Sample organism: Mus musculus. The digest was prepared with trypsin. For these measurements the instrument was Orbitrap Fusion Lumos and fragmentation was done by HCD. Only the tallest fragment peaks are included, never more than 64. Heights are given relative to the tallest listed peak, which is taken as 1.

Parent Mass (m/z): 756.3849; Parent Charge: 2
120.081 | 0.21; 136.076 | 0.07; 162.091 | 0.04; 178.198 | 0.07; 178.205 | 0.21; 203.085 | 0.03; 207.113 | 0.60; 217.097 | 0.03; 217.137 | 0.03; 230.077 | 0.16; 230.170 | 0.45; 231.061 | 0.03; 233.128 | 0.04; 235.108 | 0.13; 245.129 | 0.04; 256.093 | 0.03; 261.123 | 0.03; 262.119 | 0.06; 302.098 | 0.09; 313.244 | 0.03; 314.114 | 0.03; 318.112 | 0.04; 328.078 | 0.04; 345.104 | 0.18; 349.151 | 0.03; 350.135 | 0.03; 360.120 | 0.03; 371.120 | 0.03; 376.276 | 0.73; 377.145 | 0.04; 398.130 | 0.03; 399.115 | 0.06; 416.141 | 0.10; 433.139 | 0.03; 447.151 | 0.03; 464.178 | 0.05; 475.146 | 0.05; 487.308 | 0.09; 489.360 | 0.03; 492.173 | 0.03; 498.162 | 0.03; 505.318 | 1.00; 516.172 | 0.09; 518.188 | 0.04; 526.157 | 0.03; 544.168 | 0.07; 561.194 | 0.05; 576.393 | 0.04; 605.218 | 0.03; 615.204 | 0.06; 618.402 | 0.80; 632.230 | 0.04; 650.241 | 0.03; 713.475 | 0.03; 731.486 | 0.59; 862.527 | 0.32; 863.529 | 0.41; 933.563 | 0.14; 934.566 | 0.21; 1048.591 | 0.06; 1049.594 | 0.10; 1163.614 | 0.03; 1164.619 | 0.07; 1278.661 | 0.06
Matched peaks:
376.28  y1
505.32  y2
618.40  y3
731.49  y4
862.53  y5
933.56  y6
1048.59  y7
1163.61  y8
235.11  b2
349.15  b3
464.18  b4
650.24  b6
487.31  y2-H2O
713.48  y4-H2O
217.10  b2-H2O
447.15  b4-NH3
561.19  b5-H2O
632.23  b6-H2O
207.11  a2
203.09  AM internal
230.08  ND internal
231.06  DD internal
262.12  FN internal
302.10  DDA internal
318.11  DAM internal
345.10  NDD internal
377.15  FND internal
416.14  NDDA internal
433.14  DDAM internal
492.17  FNDD internal
120.08  imm. F
230.17  intact tag
Sequences that fit:
* SFNDDAMLIEK(tmt) (0.99)
Chemical formula: C63[13C]4H107N14[15N]O22S
Error: +0.8 ppm
Share of listed intensity explained: 74%
Cleavages seen: 9 of 10
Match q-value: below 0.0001
Protein: Methylcrotonoyl-CoA carboxylase subunit alpha, mitochondrial (Mccc1, Q99MR8)
Residues: 234-244
Observed mass: 1510.755 Da
Residues the ladder does not order: S1-F2